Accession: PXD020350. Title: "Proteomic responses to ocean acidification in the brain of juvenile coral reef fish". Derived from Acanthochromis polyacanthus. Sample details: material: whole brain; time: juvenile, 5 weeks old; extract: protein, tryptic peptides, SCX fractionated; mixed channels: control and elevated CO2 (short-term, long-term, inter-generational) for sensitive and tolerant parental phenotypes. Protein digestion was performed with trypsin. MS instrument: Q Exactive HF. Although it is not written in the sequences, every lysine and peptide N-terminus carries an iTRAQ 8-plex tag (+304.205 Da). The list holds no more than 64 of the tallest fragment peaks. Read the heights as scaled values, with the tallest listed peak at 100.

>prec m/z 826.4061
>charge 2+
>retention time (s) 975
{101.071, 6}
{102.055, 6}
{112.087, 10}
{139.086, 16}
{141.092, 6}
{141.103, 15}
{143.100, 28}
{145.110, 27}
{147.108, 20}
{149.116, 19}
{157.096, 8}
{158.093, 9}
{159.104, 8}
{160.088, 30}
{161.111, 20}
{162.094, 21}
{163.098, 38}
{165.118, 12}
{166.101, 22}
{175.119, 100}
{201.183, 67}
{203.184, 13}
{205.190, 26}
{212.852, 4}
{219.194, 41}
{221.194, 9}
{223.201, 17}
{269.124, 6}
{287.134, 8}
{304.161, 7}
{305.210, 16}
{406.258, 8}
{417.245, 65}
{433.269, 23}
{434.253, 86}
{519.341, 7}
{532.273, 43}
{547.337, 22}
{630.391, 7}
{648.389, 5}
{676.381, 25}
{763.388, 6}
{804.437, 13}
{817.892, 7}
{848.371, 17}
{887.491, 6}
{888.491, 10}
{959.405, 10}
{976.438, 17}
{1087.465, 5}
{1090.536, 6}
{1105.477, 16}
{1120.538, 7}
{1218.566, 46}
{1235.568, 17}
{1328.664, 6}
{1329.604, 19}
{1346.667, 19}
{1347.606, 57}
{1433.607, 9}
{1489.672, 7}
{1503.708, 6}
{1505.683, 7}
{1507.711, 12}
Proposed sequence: ELEQSNDDLER (prob. 99%)
Modifications: only the fixed ones; Formula: C60[13C]7H110N19[15N]O28; Bonds covered: 8 of 10; Observed mass: 1650.798 Da
Ions assigned: 175.119: y1, 304.161: y2, 417.245: y3, 532.273: y4, 848.371: y7, 976.438: y8, 1105.477: y9, 1218.566: y10, 434.253: b1, 547.337: b2, 676.381: b3, 804.437: b4, 1120.538: b7, 1235.568: b8, 158.093: y1-NH3, 287.134: y2-NH3, 959.405: y8-NH3, 1087.465: y9-H2O, 406.258: a1, 519.341: a2, 648.389: a3, 817.892: parent-NH3^2, 101.071: imm Q, 102.055: imm E, 112.087: imm R-NH3, 305.210: intact tag